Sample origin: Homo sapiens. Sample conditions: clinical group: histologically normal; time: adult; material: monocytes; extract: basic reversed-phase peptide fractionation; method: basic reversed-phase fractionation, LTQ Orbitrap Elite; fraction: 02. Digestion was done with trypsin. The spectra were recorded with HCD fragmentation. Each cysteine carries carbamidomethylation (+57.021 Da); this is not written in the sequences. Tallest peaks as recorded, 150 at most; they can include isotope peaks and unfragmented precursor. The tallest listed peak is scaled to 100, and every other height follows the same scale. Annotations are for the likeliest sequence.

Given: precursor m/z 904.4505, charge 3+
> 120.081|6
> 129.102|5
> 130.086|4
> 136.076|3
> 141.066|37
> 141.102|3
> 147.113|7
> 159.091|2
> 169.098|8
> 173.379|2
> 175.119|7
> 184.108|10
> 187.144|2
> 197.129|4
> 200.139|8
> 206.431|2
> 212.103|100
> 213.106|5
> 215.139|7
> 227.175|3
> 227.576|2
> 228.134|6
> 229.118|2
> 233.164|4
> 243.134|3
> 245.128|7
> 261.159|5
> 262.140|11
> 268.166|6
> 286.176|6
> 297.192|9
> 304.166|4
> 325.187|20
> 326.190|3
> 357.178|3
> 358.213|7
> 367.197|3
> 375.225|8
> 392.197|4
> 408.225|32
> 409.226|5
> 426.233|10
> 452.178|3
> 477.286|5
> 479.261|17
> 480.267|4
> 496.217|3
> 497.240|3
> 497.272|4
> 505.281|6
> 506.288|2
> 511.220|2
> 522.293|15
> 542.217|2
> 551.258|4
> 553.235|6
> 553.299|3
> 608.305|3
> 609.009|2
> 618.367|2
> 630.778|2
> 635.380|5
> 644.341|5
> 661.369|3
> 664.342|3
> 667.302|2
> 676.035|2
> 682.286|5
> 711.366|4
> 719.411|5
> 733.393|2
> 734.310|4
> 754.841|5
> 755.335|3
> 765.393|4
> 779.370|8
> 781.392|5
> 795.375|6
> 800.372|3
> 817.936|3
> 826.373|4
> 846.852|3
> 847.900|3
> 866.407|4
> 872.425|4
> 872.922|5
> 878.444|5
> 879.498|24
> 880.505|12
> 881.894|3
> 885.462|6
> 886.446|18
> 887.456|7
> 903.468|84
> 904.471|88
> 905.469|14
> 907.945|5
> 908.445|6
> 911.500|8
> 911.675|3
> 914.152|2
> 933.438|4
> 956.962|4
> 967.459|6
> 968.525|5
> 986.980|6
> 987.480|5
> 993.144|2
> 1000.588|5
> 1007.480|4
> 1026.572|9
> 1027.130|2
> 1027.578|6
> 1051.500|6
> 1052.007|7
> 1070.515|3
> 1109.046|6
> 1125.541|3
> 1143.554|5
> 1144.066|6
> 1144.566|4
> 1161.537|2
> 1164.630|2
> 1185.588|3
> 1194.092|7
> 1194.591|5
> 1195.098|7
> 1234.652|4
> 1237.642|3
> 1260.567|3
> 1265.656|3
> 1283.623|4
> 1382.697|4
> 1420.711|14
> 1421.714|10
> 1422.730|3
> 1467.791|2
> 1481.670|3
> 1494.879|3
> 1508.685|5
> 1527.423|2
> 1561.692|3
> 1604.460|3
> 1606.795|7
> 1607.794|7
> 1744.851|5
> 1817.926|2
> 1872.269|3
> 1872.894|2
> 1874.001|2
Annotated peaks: 120.081 imm. F, 129.102 y1-H2O, 130.086 y1-NH3, 141.066 b1, 147.113 y1, 184.108 a2, 187.144 LT-CO internal, 197.129 LT-H2O internal, 212.103 b2, 213.106 b2 isotope, 215.139 LT internal, 229.118 LD internal, 233.164 FL-CO internal, 243.134 IE internal, 245.128 FP internal, 261.159 FL internal, 262.140 y2, 268.166 ALT-H2O internal, 286.176 ALT internal, 297.192 a3, 325.187 b3, 326.190 b3 isotope, 358.213 PFL internal, 375.225 y3, 392.197 FPF internal, 408.225 b4-H2O, 409.226 b4-H2O isotope, 426.233 b4, 479.261 b5-H2O, 480.267 b5-H2O isotope, 497.272 b5, 505.281 y8-NH3²⁺, 522.293 y4, 542.217 PCHF internal, 618.367 PFLFL internal, 635.380 y5, 733.393 PFLFLD internal, 795.375 y13-NH3²⁺, 872.425 y14²⁺, 872.922 y14²⁺ isotope, 879.498 y7, 880.505 y7 isotope, 907.945 y15²⁺, 908.445 y15²⁺ isotope, 986.980 y17²⁺, 987.480 y17²⁺ isotope, 1026.572 y8, 1027.578 y8 isotope, 1051.500 y18²⁺, 1052.007 y18²⁺ isotope, 1143.554 y20²⁺, 1144.066 y20²⁺ isotope, 1144.566 y20²⁺ 2nd isotope, 1194.092 y21²⁺, 1194.591 y21²⁺ isotope, 1195.098 y21²⁺ 2nd isotope, 1420.711 y11, 1421.714 y11 isotope, 1606.795 y13, 1607.794 y13 isotope
Proposed peptide: (+43.01)-PALTAIEGTAHGEPCHFPFLFLDK
ID confidence: high
Competing matches: none in contention
Monoisotopic mass: 2710.3214 Da
Backbone bonds with an ion: 18 of 23
Residues whose order the peaks leave open: G8-T9, G12-E13, P14-H16, P18-F19